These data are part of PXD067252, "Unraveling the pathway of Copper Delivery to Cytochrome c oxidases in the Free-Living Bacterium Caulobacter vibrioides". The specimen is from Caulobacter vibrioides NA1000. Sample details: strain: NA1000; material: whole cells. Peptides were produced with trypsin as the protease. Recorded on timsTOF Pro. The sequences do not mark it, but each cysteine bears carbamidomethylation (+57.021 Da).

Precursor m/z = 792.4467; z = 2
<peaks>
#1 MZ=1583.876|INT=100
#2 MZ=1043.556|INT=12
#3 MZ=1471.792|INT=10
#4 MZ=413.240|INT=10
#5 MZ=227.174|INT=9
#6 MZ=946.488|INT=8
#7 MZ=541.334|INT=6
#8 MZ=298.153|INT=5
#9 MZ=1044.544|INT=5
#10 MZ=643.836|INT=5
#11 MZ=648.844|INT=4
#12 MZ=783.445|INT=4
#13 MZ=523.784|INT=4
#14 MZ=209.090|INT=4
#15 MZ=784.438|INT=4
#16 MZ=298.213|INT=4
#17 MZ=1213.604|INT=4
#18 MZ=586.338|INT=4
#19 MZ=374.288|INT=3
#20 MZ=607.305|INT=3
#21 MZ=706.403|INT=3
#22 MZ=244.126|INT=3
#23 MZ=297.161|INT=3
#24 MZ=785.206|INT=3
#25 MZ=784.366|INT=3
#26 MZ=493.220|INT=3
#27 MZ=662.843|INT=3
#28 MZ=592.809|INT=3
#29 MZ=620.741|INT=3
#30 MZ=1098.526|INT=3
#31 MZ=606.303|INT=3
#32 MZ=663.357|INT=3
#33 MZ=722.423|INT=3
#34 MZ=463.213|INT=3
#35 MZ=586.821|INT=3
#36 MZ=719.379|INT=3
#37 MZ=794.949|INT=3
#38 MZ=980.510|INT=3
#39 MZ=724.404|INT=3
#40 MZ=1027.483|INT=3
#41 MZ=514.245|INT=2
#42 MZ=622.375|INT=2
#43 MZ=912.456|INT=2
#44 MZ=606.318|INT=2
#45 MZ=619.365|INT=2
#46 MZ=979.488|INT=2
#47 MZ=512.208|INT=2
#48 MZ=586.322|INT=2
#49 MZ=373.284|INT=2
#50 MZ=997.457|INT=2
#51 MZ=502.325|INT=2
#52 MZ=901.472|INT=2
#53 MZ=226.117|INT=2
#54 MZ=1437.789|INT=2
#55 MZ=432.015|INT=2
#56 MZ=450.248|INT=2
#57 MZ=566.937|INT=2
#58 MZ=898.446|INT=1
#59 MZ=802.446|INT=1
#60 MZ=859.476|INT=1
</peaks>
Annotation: y3 +LIK = 373.284 | y4 +E = 502.325 | y7 +HGY = 859.476 | y8 +S = 946.488 | y9 +P = 1043.556 | y10++ +K = 586.322 | y11++ +D = 643.836 | b2 +LI = 227.174 | b3 +A = 298.213 | b4 +D = 413.240 | b5 +K = 541.334 | b11++ = 606.303 | b12++ +L = 662.843 | b13 +I = 1437.789 | b13++ = 719.379 | b9-H2O = 901.472 | prec-H2O++ = 783.445 | prec = 1583.876 | int KPSH = 450.248 | y10++ M+1 = 586.821
Top hit: LIADKPSHGYELIK - 98%
Chemical formula: C73H118N18O21
Calculated mass: 1582.8719 Da
Backbone bonds with an ion: 10 of 13
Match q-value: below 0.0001
Observed mass: 1582.879 Da
Order taken from the database: H8-Y10